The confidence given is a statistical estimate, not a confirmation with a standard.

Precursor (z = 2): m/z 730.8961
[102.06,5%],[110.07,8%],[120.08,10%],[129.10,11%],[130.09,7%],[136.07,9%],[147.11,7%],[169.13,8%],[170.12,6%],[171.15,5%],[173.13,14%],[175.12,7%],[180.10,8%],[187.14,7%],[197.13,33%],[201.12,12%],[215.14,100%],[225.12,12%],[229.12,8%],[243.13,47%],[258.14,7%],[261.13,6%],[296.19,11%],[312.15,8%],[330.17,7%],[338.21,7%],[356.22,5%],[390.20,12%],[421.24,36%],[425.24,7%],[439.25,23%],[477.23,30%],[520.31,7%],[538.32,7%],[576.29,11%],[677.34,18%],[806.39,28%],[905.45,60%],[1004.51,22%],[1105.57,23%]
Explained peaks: 102.06 a(1) | 129.10 y(1)-H2O | 130.09 y(1)-NH3 | 147.11 y(1) | 173.13 internal TV-CO | 201.12 internal TV | 215.14 a(2) | 225.12 b(2)-H2O | 229.12 internal VE | 243.13 b(2) | 258.14 y(2)-H2O | 330.17 y(6)-H2O(2+) | 338.21 b(3)-H2O | 356.22 b(3) | 390.20 y(3) | 439.25 b(4)-H2O | 477.23 y(4) | 538.32 b(5)-H2O | 576.29 y(5) | 677.34 y(6) | 806.39 y(7) | 905.45 y(8) | 1004.51 y(9) | 1105.57 y(10)
Best hit: EILTVVETVSNEK - almost certain, 99%
Formula: C63H109N15O24
Calculated monoisotopic mass: 1459.7770 Da
Intensity explained: 73%
Bond coverage: 10 of 12
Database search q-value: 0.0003
Order not fixed by the main ion series: E1-I2, N11-E12

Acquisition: Digest: trypsin. Tandem mass spectra were obtained on Q Exactive. Processing: isotope clusters collapsed and converted to charge 1; other peaks left as measured.